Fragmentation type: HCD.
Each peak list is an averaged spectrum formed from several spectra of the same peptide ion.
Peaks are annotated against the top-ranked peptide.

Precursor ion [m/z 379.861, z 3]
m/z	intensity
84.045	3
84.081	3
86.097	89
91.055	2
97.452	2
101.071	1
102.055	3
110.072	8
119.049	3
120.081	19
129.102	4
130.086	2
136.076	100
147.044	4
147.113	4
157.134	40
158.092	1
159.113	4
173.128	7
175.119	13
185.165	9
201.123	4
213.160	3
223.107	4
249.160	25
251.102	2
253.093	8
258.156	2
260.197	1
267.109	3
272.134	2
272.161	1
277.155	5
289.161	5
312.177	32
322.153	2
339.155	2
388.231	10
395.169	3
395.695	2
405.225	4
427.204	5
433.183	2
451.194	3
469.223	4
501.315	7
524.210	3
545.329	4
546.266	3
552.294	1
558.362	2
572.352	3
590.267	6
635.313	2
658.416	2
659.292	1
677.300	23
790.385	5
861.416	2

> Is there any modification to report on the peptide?
No, none to report.

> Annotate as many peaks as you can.
- Y immonium, 136.076
- L/I immonium, 86.097
- y(2), 312.177
- a(2), 249.160
- y(5), 677.300
- y(1), 175.119
- H immonium, 110.072
- internal-DH, 253.093
- internal-LS-CO, 173.128
- y(4), 590.267
- y(6), 790.385
- b(2), 277.155
- y(3), 427.204
- internal-LS, 201.123
- internal-SY-CO, 223.107
- internal-SY, 251.102
- y(7), 861.416
- y(5)++, 339.155
- y(6)++, 395.695
- y(5)-H2O, 659.292
- internal-ALS, 272.161
- y(1)-NH3, 158.092

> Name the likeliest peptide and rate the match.
- YLALSYDHR (99%)

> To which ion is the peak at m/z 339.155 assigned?
m/z 339.155 is due to y(5)++, that is, the last 5 residues (SYDHR), charge 2+.

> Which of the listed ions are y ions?
y1, y2, y3, y4, y5, y6 and y7.

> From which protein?
Dihydrolipoyllysine-residue succinyltransferase component of 2-oxoglutarate dehydrogenase complex (sucB, P0AFG6), residues 369 to 377.